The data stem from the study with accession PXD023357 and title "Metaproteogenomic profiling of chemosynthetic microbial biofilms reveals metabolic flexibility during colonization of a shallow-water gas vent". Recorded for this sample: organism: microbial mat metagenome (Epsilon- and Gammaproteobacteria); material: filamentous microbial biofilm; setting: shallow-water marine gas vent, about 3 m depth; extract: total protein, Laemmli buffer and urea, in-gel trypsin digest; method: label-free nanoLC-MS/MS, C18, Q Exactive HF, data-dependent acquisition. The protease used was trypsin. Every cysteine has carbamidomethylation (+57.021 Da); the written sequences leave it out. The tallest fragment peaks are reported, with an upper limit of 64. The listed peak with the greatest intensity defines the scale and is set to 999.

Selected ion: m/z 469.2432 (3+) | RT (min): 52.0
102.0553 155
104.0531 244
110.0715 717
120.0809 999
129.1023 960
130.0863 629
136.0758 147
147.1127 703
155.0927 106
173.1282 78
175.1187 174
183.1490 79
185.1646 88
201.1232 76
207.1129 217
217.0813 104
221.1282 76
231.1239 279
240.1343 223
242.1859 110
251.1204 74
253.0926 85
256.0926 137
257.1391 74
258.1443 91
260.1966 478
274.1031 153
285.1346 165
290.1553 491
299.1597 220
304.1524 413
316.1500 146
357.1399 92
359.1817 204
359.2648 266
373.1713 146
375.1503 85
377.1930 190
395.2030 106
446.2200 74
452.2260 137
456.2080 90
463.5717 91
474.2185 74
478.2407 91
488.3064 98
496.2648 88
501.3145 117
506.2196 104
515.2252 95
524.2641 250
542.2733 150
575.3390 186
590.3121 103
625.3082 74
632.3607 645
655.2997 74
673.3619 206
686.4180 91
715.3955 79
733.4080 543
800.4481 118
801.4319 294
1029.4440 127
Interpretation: EKHFMTGSEVLK
Probability correct: 99%
Not ruled out: none close
Modified residues: none
Theoretical neutral mass: 1404.7071 Da
Backbone bonds with an ion: 10 of 11
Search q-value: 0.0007
Stretches of unproven order: E1-K2
Labelled peaks: 147.1127 -> y(1), 260.1966 -> y(2), 359.2648 -> y(3), 488.3064 -> y(4), 575.3390 -> y(5), 632.3607 -> y(6), 733.4080 -> y(7), 258.1443 -> b(2), 395.2030 -> b(3), 542.2733 -> b(4), 129.1023 -> y(1)-H2O, 130.0863 -> y(1)-NH3, 242.1859 -> y(2)-H2O, 715.3955 -> y(7)-H2O, 240.1343 -> b(2)-H2O, 377.1930 -> b(3)-H2O, 524.2641 -> b(4)-H2O, 655.2997 -> b(5)-H2O, 1029.4440 -> b(9)-H2O, 515.2252 -> b(9)-H2O++, 102.0553 -> a(1), 463.5717 -> precursor-NH3+++, 217.0813 -> SE internal, 256.0926 -> GSE-H2O internal, 257.1391 -> HF-CO internal, 274.1031 -> GSE internal, 285.1346 -> HF internal, 316.1500 -> SEV internal, 373.1713 -> GSEV internal, 375.1503 -> TGSE internal, 104.0531 -> imm. M, 110.0715 -> imm. H, 120.0809 -> imm. F